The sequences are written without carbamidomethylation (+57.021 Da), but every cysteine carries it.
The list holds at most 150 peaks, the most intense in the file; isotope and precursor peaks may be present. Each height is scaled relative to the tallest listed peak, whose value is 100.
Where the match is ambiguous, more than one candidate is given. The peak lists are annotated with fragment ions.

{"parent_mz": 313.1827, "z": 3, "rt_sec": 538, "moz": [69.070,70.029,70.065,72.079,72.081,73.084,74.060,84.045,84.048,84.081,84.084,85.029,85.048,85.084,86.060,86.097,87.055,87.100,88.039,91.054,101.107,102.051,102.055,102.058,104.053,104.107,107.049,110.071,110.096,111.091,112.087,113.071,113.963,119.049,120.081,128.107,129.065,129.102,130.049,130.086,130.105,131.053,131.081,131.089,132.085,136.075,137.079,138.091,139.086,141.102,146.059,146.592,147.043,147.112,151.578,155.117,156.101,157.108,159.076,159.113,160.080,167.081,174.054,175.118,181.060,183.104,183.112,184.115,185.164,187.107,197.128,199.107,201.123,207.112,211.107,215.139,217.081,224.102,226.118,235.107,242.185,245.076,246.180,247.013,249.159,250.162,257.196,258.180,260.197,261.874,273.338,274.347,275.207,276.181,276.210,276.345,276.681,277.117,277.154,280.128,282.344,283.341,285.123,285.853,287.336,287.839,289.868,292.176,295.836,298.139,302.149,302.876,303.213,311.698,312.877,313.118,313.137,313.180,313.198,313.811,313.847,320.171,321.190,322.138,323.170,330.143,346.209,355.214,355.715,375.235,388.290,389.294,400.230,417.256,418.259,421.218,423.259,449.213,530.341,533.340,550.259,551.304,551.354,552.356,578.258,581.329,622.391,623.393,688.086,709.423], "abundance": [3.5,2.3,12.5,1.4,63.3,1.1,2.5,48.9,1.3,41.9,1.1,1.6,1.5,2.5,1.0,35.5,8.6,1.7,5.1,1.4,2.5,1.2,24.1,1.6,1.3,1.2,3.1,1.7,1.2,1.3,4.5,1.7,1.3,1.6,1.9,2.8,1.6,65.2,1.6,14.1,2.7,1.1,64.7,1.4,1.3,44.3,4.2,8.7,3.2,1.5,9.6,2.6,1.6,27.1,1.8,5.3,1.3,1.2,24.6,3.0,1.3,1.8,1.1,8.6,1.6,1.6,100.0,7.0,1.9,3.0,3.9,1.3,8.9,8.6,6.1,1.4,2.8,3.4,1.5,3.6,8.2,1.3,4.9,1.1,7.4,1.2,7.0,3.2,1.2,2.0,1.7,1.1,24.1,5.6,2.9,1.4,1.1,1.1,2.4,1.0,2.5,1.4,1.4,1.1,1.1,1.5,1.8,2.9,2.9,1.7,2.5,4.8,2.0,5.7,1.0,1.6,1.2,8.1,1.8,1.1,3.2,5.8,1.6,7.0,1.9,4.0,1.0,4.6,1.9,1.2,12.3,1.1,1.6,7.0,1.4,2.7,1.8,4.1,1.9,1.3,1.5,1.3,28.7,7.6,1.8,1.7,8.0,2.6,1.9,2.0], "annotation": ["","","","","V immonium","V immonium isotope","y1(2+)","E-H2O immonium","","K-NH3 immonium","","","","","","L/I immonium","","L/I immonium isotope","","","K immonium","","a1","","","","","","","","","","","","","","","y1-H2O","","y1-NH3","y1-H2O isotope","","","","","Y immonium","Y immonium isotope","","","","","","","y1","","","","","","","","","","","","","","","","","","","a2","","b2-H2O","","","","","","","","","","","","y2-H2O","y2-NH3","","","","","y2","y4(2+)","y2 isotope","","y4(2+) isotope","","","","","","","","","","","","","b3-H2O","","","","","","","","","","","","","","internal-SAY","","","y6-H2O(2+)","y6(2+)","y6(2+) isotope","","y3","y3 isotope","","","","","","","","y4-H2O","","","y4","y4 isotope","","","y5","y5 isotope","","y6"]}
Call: EVSAYIKK
Chance of being right: 99%
Molecular formula: C43H72N10O13 | Error: -1.9 ppm | Explained intensity: 51% | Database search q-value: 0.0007 | Source protein: Elongation factor 1-alpha 2 (Eef1a2, P62631) | Protein's organism: Mus musculus | Order not shown by the fragments: E1-V2

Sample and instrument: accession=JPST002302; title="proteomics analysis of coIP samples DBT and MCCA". Sample source (organism): Mus musculus. Experimental condition: genotype: wild type; treatment: IgG control pull-down. Digestion of the proteins employed trypsin. Setup: Q Exactive, HCD.